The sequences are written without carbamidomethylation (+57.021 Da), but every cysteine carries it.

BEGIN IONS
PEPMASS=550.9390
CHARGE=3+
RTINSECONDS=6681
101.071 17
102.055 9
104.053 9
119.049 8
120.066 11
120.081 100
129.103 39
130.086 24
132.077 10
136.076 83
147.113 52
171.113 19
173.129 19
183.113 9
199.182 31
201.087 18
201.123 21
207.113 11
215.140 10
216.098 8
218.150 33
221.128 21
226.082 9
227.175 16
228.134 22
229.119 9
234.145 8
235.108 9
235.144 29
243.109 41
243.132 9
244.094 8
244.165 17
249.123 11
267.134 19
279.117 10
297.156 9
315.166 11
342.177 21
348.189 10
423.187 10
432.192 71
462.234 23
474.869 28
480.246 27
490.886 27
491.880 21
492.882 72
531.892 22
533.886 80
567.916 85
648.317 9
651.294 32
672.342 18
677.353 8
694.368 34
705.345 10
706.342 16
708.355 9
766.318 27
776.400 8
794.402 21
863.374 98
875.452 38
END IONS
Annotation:
- 147.113: y1 +K
- 234.145: y2 +S
- 348.189: y3 +N
- 651.294: y6 +TSD
- 766.318: y7 +D
- 863.374: y8 +P
- 432.192: y8²⁺
- 235.108: b2 +FS
- 462.234: b5 +GAV
- 129.103: y1-H2O
- 130.086: y1-NH3
- 423.187: y8-H2O²⁺
- 672.342: b7-NH3
- 207.113: a2
- 216.098: internal SGA
- 228.134: internal GAV
- 315.166: internal SGAV
- 120.081: Imm-F
Possible sequences:
1) FSGAVLNVPDTSDNSK (prob. 99%)
Modifications: none
Elemental formula: C70H111N19O27
Calculated monoisotopic mass: 1649.7897 Da
Mass error: +3.3 ppm
From protein: Serine/threonine-protein kinase MRCK beta (CDC42BPB, Q9Y5S2)
Precursor neutral mass: 1649.795 Da

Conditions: Sample from Homo sapiens. Sample conditions: material: colorectal tissue, microdissected cells (FFPE); clinical group: adenoma. The proteins had been digested by trypsin. Frag. method: HCD.